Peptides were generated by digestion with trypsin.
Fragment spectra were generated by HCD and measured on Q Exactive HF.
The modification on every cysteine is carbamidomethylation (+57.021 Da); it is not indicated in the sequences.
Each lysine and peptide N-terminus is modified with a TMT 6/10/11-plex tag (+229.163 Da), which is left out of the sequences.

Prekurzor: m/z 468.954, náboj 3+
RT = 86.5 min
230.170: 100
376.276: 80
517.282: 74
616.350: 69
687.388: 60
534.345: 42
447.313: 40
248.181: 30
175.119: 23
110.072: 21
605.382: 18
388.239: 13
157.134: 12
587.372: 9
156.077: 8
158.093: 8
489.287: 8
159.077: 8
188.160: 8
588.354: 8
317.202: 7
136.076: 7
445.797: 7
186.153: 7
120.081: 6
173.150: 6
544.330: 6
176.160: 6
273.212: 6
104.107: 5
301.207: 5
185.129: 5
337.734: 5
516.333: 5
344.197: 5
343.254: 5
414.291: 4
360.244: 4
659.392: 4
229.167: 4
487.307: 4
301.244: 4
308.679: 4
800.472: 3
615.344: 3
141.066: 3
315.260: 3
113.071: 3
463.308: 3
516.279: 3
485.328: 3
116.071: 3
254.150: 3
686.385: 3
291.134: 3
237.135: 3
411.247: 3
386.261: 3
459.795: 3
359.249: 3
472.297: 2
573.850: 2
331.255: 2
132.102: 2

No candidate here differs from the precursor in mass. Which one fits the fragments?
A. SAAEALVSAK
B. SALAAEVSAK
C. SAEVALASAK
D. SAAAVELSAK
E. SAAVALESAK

Result: C, SAEVALASAK. Count the b and y ions that match: 5 for A, 5 for B, 10 for C, 5 for D and 5 for E.

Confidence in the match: firm
Annotated peaks:
internal AS-H2O: 141.066
internal AL-CO: 157.134
internal AS: 159.077
internal AL: 185.129
whole tag: 230.170
b1: 317.202
y1-NH3: 359.249
a2: 360.244
y1: 376.276
b2: 388.239
y2: 447.313
a3: 489.287
y3-H2O: 516.333
b3: 517.282
y3: 534.345
y4-H2O: 587.372
y4-NH3: 588.354
y4: 605.382
b4: 616.350
a5: 659.392
b5: 687.388
b6: 800.472